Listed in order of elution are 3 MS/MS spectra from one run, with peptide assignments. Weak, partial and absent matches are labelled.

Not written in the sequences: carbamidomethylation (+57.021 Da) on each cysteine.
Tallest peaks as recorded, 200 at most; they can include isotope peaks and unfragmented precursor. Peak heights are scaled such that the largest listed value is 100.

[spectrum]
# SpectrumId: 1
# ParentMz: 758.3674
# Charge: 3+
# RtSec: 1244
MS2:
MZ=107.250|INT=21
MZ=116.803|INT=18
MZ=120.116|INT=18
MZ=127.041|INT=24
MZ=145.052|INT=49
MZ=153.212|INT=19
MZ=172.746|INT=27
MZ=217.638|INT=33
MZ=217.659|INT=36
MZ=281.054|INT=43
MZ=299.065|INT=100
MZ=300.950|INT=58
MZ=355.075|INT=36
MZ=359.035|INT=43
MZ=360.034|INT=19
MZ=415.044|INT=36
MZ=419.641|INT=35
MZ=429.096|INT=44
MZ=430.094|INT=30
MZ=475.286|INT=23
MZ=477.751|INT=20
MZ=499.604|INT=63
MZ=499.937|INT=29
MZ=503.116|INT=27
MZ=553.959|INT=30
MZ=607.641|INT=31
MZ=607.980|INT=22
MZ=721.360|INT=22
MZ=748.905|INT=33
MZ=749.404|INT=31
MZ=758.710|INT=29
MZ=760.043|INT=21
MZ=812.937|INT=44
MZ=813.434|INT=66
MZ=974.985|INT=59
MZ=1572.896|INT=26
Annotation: no ion series assigned
Top hit: no peptide assigned
Measured neutral mass: 2272.080 Da

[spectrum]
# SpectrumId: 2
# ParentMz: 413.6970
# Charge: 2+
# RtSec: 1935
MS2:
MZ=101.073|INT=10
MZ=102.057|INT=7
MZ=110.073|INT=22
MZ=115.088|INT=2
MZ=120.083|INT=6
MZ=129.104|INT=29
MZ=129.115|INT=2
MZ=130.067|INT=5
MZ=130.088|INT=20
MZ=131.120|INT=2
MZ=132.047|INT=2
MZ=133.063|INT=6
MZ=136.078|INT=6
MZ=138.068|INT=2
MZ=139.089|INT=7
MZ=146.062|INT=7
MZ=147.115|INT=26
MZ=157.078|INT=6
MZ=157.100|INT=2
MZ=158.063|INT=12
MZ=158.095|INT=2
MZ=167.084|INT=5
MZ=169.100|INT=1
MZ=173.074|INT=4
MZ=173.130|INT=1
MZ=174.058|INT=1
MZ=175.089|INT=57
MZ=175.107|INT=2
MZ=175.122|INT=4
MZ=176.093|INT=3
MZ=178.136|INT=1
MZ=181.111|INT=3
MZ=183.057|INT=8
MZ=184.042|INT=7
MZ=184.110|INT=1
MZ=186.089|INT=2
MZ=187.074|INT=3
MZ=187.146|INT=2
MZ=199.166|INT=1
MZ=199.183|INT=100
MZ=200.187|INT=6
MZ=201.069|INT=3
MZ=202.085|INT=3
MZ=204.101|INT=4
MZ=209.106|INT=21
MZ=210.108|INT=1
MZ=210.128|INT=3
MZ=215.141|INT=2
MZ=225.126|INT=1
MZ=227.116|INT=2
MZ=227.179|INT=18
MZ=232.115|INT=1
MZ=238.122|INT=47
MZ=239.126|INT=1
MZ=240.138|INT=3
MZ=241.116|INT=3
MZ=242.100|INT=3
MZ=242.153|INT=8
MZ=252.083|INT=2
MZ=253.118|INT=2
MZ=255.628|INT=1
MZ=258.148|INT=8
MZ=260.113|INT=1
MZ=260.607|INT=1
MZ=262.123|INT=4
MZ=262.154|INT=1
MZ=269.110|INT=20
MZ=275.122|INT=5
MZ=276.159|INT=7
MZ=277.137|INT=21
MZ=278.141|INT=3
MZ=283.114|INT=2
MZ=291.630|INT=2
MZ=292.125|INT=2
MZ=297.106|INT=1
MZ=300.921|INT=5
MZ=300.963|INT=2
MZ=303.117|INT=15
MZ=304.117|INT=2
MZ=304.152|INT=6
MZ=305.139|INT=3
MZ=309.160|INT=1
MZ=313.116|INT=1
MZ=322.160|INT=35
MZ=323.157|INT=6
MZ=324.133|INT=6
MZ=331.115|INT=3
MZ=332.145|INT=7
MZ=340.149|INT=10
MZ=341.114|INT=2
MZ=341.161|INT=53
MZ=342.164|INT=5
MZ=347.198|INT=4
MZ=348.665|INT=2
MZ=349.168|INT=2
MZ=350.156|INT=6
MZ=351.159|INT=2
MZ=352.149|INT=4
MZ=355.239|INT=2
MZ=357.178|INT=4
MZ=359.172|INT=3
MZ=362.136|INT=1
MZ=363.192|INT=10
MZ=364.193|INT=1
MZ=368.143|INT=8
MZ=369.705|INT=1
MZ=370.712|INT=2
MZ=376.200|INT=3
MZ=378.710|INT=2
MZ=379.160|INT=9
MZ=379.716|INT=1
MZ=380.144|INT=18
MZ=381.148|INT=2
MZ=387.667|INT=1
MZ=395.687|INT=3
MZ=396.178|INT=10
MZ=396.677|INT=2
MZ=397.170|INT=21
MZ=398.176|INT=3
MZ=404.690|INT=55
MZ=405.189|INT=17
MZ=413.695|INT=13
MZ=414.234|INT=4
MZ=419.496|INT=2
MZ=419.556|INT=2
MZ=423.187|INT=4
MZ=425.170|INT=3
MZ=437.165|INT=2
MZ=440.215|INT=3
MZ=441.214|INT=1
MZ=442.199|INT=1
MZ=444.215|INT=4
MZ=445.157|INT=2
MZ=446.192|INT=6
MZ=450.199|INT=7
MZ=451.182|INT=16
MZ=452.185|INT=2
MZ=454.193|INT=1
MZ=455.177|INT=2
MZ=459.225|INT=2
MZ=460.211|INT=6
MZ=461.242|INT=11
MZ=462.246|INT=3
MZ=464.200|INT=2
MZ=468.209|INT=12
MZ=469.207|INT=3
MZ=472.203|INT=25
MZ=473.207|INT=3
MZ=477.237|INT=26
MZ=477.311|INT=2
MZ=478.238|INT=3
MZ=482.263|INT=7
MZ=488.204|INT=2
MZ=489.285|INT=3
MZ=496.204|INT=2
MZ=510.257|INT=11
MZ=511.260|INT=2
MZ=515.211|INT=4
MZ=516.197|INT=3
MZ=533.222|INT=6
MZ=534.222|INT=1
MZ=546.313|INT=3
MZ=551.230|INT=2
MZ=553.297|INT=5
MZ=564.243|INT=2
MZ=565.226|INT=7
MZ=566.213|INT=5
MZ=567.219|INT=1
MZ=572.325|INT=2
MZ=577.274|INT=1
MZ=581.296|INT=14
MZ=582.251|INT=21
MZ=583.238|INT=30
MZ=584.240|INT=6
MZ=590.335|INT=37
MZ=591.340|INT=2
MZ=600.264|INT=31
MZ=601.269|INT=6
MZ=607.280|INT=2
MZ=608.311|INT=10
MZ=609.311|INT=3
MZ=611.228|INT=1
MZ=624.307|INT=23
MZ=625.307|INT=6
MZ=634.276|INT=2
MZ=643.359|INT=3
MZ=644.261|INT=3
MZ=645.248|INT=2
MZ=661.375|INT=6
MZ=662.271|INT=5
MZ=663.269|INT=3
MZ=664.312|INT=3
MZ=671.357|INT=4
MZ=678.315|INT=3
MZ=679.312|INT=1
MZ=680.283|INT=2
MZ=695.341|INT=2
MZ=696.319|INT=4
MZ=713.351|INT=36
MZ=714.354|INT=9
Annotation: no ion series assigned
Top hit: no confident match
Measured neutral mass: 825.379 Da

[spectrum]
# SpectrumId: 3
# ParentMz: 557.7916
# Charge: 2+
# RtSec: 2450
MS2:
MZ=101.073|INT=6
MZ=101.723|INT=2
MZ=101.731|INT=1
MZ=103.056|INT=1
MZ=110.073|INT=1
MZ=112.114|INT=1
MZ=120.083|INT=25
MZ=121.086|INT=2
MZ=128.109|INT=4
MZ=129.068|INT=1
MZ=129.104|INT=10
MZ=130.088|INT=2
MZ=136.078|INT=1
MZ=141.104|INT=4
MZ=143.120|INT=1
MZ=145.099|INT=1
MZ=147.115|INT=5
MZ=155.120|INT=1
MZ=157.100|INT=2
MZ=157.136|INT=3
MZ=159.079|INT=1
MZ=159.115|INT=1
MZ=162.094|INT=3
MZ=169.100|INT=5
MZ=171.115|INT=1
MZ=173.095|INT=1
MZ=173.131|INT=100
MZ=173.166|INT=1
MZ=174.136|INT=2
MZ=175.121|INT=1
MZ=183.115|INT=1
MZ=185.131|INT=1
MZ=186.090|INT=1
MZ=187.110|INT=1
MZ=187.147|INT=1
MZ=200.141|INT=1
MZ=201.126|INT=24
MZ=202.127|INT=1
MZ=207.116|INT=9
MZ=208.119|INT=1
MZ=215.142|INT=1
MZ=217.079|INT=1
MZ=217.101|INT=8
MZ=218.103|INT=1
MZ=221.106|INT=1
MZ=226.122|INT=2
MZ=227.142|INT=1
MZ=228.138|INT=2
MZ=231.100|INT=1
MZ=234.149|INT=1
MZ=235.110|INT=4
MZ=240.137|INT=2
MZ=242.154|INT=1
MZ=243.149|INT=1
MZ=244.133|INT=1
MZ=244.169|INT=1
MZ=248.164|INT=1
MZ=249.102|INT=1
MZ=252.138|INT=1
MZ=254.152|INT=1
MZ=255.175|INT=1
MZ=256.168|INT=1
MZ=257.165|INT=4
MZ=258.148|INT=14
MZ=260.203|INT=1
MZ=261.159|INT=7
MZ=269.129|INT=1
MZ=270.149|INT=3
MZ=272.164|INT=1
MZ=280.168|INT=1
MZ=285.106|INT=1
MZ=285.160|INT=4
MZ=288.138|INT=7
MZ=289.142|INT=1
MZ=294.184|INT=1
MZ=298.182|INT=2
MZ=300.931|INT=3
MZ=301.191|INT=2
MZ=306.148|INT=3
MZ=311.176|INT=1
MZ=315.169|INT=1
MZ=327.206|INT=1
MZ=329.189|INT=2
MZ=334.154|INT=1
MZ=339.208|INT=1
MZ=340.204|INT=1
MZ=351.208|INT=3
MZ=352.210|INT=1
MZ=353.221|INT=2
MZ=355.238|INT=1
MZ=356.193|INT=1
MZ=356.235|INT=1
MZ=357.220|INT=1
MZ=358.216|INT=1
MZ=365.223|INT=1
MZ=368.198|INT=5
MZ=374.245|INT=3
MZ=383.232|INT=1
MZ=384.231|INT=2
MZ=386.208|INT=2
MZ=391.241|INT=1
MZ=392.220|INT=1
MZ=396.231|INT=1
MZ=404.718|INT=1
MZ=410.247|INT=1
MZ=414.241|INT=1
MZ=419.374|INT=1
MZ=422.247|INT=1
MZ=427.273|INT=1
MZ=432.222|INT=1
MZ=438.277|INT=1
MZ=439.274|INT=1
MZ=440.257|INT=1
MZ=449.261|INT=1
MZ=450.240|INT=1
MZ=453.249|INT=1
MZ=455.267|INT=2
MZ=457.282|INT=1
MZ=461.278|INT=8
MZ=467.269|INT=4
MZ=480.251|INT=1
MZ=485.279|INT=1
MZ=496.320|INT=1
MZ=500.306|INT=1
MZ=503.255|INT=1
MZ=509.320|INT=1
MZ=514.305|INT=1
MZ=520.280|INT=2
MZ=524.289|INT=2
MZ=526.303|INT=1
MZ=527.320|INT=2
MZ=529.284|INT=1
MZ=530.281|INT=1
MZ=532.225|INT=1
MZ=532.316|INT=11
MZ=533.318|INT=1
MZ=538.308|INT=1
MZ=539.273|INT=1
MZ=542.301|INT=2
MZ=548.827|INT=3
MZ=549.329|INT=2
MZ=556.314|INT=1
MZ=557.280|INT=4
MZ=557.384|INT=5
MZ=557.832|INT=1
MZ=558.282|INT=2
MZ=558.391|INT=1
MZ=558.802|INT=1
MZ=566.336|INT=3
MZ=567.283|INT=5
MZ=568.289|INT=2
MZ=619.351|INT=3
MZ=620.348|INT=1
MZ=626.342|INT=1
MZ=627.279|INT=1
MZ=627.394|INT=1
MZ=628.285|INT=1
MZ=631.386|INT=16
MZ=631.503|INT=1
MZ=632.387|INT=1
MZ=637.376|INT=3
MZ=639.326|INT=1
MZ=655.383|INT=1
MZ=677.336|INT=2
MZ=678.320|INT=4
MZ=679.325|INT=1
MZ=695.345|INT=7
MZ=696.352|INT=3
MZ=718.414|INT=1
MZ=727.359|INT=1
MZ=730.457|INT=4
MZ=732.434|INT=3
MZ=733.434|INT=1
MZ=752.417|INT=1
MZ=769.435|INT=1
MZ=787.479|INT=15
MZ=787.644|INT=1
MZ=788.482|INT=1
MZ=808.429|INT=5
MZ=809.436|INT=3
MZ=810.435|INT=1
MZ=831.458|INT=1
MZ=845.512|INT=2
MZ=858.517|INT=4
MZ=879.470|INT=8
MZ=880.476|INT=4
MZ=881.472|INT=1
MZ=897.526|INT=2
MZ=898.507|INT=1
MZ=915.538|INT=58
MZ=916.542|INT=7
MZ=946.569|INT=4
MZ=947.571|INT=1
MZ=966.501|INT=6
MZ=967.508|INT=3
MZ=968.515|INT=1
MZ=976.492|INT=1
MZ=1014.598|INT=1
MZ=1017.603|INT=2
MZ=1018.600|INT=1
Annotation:
101.073 a1+
129.104 y1-H2O+
130.088 y1-NH3+
136.078 Y immonium
147.115 y1+
240.137 b2-NH3+
257.165 b2+
530.281 b4-H2O+
567.283 y4+
568.289 y4+ 13C
677.336 b5+
678.320 y5-NH3+
679.325 y5-NH3+ 13C
695.345 y5+
696.352 y5+ 13C
Top hit: QKYQEQYK
Conf.: moderate
Measured neutral mass: 1113.569 Da

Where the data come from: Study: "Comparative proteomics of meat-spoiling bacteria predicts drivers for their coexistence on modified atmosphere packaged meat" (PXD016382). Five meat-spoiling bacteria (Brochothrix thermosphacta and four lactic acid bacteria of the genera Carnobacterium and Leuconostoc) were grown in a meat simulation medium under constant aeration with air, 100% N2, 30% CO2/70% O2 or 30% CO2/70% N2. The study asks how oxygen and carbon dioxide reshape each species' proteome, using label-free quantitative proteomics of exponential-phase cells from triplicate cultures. Sample conditions: material: bacterial cells; medium: meat simulation medium; time: exponential growth phase. The enzyme used for digestion was trypsin. Instrument used: Q Exactive HF-X. Fragmentation used: HCD.